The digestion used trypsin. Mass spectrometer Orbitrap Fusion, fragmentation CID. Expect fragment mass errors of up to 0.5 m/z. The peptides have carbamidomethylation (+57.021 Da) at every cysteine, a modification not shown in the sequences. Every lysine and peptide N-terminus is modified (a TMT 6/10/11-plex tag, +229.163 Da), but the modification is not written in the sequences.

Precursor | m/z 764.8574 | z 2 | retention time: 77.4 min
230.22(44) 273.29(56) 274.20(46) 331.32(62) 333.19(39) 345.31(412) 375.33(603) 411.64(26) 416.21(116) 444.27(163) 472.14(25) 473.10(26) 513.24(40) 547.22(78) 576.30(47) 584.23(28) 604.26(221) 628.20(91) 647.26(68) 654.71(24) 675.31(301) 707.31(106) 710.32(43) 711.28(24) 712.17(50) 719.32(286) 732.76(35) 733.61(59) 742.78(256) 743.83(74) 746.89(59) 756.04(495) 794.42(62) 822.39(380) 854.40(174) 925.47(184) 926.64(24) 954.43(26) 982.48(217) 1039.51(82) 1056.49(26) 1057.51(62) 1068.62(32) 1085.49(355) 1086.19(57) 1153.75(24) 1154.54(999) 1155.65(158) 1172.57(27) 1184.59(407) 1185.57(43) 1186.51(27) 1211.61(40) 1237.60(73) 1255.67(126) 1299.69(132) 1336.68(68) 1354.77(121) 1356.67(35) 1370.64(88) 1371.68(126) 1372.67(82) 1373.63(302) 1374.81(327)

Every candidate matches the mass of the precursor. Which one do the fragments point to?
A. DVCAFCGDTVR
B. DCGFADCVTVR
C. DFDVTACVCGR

Candidate A. The b and y ions that match come to 18 for A, 8 for B and 3 for C.

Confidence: 99%
Interpreted peaks:
375.33: y3
547.22: y5
707.31: y6
854.40: y7
925.47: y8
1085.49: y9
1184.59: y10
345.31: b1
444.27: b2
604.26: b3
675.31: b4
822.39: b5
982.48: b6
1039.51: b7
1154.54: b8
1255.67: b9
1354.77: b10
1068.62: y9-NH3
1237.60: b9-H2O
1336.68: b10-H2O
416.21: a2
576.30: a3
647.26: a4
794.42: a5
954.43: a6
756.04: p-H2O++
926.64: y8 isotope
1155.65: b8 isotope
1185.57: y10 isotope